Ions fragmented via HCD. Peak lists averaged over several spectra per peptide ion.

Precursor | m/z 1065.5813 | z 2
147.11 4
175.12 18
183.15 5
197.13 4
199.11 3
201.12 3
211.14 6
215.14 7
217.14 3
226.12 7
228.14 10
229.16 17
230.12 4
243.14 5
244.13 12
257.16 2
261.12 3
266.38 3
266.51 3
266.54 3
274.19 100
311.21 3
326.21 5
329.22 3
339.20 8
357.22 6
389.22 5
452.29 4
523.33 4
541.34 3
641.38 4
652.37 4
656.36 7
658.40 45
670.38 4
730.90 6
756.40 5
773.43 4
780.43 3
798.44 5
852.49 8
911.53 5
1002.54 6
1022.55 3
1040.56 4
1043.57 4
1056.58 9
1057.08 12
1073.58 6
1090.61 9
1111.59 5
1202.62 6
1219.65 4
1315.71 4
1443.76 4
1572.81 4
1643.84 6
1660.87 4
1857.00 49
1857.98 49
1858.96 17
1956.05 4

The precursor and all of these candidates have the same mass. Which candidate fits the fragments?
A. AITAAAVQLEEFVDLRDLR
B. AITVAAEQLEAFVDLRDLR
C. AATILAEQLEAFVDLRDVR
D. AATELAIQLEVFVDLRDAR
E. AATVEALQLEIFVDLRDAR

Option C.

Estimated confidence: 99%
Peak annotations:
274.19: y2
658.40: y5
175.12: y1
244.13: b3
1057.08: p-NH3²⁺
1090.61: y9
1056.58: p-H2O²⁺
339.20: b4-H2O
215.14: int TI
226.12: b3-H2O
1002.54: y8-NH3
730.90: y12²⁺
1073.58: y9-NH3
1643.84: y14-NH3
357.22: b4
1202.62: y10-NH3
756.40: y6-NH3
389.22: y3
798.44: b8
243.14: int LE
911.53: b9
1572.81: y13-NH3
1040.56: b10
1315.71: y11-NH3
1956.05: b18
1443.76: y12-NH3
641.38: y5-NH3
452.29: b5-H2O
773.43: y6
197.13: int TI-H2O
1219.65: y10
670.38: b7
523.33: b6-H2O
1660.87: y14
652.37: b7-H2O
1022.55: b10-H2O
541.34: b6
329.22: a4
780.43: b8-H2O
257.16: y2-NH3